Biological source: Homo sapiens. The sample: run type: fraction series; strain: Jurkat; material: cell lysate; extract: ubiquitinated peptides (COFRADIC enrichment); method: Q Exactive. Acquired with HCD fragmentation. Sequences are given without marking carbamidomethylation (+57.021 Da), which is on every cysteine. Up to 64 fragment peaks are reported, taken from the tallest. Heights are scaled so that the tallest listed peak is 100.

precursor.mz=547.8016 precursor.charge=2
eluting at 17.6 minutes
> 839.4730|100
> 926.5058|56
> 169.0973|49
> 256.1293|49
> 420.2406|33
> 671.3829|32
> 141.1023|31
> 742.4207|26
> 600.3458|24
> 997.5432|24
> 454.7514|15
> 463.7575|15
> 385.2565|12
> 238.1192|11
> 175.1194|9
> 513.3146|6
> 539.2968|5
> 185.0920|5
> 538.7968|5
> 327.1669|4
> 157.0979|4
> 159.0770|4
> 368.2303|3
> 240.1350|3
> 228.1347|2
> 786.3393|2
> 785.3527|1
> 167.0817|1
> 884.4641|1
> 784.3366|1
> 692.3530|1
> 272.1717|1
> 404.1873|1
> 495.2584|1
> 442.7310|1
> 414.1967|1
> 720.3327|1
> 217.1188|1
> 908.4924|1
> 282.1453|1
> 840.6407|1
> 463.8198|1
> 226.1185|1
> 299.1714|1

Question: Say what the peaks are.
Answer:
- y1, 175.1194
- y3, 385.2565
- y4, 513.3146
- y5, 600.3458
- y6, 671.3829
- y7, 742.4207
- y8, 839.4730
- y8 2+, 420.2406
- y9, 926.5058
- y9 2+, 463.7575
- y10, 997.5432
- b2, 169.0973
- b3, 256.1293
- b6, 495.2584
- y3-NH3, 368.2303
- y9-H2O, 908.4924
- y9-H2O 2+, 454.7514
- b3-H2O, 238.1192
- a2, 141.1023
- a3, 228.1347
- precursor-H2O 2+, 538.7968
- int(SP-CO), 157.0979
- int(AS), 159.0770
- int(SP-H2O), 167.0817
- int(SP), 185.0920
- int(QP), 226.1185
- int(PAA), 240.1350
- int(ASPA), 327.1669
- precursor-H2O 2+ iso1, 539.2968

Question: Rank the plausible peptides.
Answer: PASPAASQPLR
Reliability: almost certain

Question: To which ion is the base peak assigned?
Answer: m/z 839.4730 = y8; the last 8 residues (PAASQPLR), charge 1+.

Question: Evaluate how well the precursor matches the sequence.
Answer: The calculated m/z is 547.8013, so the error is +0.6 ppm.